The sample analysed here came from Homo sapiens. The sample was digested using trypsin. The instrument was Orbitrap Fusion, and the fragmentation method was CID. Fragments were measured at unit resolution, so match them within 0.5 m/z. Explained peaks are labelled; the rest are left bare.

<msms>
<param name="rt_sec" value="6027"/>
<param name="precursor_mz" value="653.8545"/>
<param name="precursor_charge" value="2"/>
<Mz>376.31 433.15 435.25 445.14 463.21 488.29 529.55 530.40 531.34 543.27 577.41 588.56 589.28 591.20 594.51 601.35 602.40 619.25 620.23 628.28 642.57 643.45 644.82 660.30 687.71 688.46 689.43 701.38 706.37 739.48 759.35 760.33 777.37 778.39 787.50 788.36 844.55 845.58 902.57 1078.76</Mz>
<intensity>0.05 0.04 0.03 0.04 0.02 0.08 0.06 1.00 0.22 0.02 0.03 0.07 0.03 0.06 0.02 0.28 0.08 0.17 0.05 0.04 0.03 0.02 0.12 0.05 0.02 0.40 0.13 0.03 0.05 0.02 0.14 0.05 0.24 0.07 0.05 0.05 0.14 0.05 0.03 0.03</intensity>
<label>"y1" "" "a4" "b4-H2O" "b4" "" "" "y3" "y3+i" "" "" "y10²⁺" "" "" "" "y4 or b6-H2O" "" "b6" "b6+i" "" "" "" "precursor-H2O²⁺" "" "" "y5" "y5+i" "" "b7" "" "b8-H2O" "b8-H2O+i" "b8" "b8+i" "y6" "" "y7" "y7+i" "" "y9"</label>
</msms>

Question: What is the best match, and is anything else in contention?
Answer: MPSFGVSAPGK[+229.1629] (0.99)

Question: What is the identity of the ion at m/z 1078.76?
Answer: The ion observed at m/z 1078.76 is y9. It represents the last 9 residues (SFGVSAPGK), charge 1+.